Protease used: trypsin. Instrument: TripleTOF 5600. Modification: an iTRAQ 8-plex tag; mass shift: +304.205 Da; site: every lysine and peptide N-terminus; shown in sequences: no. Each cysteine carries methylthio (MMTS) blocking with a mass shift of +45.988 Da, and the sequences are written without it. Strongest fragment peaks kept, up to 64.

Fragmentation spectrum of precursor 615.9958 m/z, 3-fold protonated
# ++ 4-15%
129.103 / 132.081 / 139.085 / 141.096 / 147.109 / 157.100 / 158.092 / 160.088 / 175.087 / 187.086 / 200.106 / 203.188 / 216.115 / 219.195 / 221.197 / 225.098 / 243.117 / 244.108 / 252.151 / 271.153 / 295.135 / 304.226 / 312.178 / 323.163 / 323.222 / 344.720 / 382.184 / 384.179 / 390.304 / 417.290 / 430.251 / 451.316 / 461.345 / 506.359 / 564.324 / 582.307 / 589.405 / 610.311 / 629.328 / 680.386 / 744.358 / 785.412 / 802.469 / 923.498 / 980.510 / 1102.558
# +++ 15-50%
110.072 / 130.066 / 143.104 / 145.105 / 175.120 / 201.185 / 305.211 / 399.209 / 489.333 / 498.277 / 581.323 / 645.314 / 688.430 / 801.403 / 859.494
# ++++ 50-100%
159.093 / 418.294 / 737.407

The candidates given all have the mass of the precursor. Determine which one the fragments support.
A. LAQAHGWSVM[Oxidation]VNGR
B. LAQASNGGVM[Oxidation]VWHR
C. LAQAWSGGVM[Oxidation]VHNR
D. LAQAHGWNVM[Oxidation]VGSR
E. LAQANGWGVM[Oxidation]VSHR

E

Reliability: very strong
Peak labels: {"b_1": 418.294, "imm(W)": 159.093, "y_7-CH4SO": 737.407, "b_2": 489.333, "y_1": 175.120, "b_6": 859.494, "y_3": 399.209, "tag ion": 305.211, "y_4": 498.277, "y_7": 801.403, "imm(H)": 110.072, "b_4": 688.430, "y_5": 645.314, "y_2": 312.178, "y_6-CH4SO": 680.386, "a_1": 390.304, "b_5": 802.469, "internal SH": 225.098, "y_3-NH3": 382.184, "y_1-NH3": 158.092, "internal GW-CO": 216.115, "y_3 2+": 200.106, "y_9-CH4SO": 980.510, "a_2": 461.345, "internal GW": 244.108, "a_3": 589.405, "y_5 2+": 323.163, "precursor-NH3 3+": 610.311}